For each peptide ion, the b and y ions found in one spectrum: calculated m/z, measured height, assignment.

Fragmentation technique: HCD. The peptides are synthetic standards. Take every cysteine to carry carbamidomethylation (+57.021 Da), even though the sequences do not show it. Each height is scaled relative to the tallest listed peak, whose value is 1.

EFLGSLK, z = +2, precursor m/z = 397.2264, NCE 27
664.403[0.04] "y6"
517.334[0.50] "y5"
404.250[1.00] "y4"
347.229[0.10] "y3"
332.705[0.02] "y6²⁺"
277.118[0.04] "b2"
260.197[0.10] "y2"
259.171[0.13] "y5²⁺"
147.113[0.13] "y1"

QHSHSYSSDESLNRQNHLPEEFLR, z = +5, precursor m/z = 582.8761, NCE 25
935.907[0.04] "b16²⁺"
833.445[0.03] "y13²⁺"
807.719[0.04] "y20³⁺"
790.409[1.00] "y6"
778.708[0.05] "y19³⁺"
724.354[0.29] "y18³⁺"
707.655[0.05] "b18³⁺"
695.343[0.07] "y17³⁺"
693.357[0.08] "y5"
669.960[0.14] "b17³⁺"
666.333[0.05] "y16³⁺"
627.990[0.06] "y15³⁺"
584.976[0.05] "y14³⁺"
564.314[0.08] "y4"
452.250[0.09] "y7²⁺"
435.271[0.03] "y3"
395.708[0.92] "y6²⁺"
370.659[0.02] "b6²⁺"
289.128[0.01] "b5²⁺"
288.203[0.02] "y2"
266.125[0.04] "b2"
245.611[0.01] "b4²⁺"
175.119[0.03] "y1"

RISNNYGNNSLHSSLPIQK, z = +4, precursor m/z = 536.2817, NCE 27
909.515[0.07] "y8"
779.405[0.12] "y14²⁺"
772.456[0.06] "y7"
697.873[1.00] "y13²⁺"
669.362[0.18] "y12²⁺"
612.341[0.14] "y11²⁺"
585.310[0.82] "b5"
555.319[0.06] "y10²⁺"
519.939[0.05] "y14³⁺"
485.308[0.16] "y4"
471.267[0.24] "b4"
455.261[0.03] "y8²⁺"
357.224[0.05] "b3"
293.159[0.08] "b5²⁺"
275.171[0.04] "y2"
270.192[0.06] "b2"
243.158[0.03] "y4²⁺"
147.113[0.09] "y1"

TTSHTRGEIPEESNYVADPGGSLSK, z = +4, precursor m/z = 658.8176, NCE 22
1338.628[0.01] "b12"
1209.586[0.01] "b11"
1093.552[0.02] "y11"
994.453[0.09] "b18²⁺"
983.490[0.07] "b9"
936.940[0.04] "b17²⁺"
930.489[0.13] "y10"
901.421[0.13] "b16²⁺"
870.406[0.01] "b8"
851.887[1.00] "b15²⁺"
831.421[0.82] "y9"
829.386[0.01] "b24³⁺"
825.386[0.01] "y16²⁺"
770.355[1.00] "b14²⁺"
760.384[0.28] "y8"
713.334[0.09] "b13²⁺"
695.656[0.01] "b19³⁺"
684.342[0.01] "b6"
669.818[0.10] "b12²⁺"
663.305[0.01] "b18³⁺"
645.357[0.76] "y7"
624.962[0.07] "b17³⁺"
605.297[0.06] "b11²⁺"
604.301[0.01] "y12²⁺"
601.283[0.18] "b16³⁺"
568.260[0.38] "b15³⁺"
548.304[0.06] "y6"
547.280[0.03] "y11²⁺"
540.775[0.01] "b10²⁺"
528.241[0.01] "b5"
513.906[0.06] "b14³⁺"
492.249[0.06] "b9²⁺"
491.282[0.02] "y5"
475.892[0.01] "b13³⁺"
465.748[0.08] "y10²⁺"
446.881[0.03] "b12³⁺"
435.707[0.01] "b8²⁺"
434.261[0.01] "y4"
427.194[0.01] "b4"
416.214[0.05] "y9²⁺"
403.867[0.01] "b11³⁺"
380.695[0.12] "y8²⁺"
347.229[0.01] "y3"
323.182[0.55] "y7²⁺"
234.145[0.02] "y2"
203.103[0.01] "b2"
147.113[0.01] "y1"

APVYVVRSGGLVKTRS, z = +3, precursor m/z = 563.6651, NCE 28
1099.626[0.01] "b11"
986.542[0.01] "b10"
904.521[0.01] "y9"
809.475[0.08] "y15²⁺"
760.949[0.66] "y14²⁺"
711.415[1.00] "y13²⁺"
629.883[0.32] "y12²⁺"
599.851[0.01] "b12²⁺"
590.362[0.03] "y5"
580.349[0.17] "y11²⁺"
550.317[0.02] "b11²⁺"
530.815[0.04] "y10²⁺"
530.297[0.02] "b5"
493.775[0.01] "b10²⁺"
491.294[0.05] "y4"
465.264[0.01] "b9²⁺"
452.764[0.01] "y9²⁺"
431.229[0.03] "b4"
393.237[0.01] "b7²⁺"
380.737[0.01] "y7²⁺"
363.199[0.02] "y3"
352.227[0.01] "y6²⁺"
295.685[0.02] "y5²⁺"
268.166[0.10] "b3"
246.150[0.01] "y4²⁺"
169.097[0.19] "b2"
106.050[0.01] "y1"